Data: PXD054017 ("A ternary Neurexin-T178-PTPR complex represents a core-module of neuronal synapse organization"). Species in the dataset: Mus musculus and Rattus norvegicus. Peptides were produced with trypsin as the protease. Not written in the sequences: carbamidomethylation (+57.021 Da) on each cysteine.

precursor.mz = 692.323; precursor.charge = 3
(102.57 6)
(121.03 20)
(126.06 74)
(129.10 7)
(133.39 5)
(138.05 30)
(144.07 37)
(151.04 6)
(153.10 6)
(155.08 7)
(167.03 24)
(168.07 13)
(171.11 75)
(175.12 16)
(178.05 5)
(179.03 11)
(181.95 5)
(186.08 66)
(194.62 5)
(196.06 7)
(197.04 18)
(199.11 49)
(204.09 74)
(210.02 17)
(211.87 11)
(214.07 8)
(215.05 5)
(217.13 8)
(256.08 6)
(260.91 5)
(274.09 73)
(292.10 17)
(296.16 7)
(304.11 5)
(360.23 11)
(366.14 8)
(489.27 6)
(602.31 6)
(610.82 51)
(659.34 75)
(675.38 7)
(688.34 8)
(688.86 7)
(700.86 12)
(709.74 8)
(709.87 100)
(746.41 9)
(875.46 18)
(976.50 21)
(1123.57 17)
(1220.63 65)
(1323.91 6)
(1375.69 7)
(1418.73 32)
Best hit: TPPFTEASVEGKR, carrying O-linked sugar of composition HexNAc1Hex1NeuAc1 (+656.228 Da) at an undetermined site - 0.90
Precursor neutral mass: 2073.947 Da
Fragment annotation: oxonium HexNAc fragment 138.05; oxonium HexNAc fragment 144.07; oxonium HexNAc-2H2O 168.07; a2 171.11; y1 175.12; oxonium HexNAc-H2O 186.08; b2 199.11; oxonium HexNAc 204.09; oxonium NeuAc-H2O 274.09; oxonium NeuAc 292.10; b3 296.16; y3 360.23; oxonium HexHexNAc 366.14; y4 489.27; y11^2+ 610.82; y12^2+ 659.34; y6 675.38; Y0^2+ 709.87; y7 746.41; y8 875.46; y9 976.50; y10 1123.57; y11 1220.63; Y0 1418.73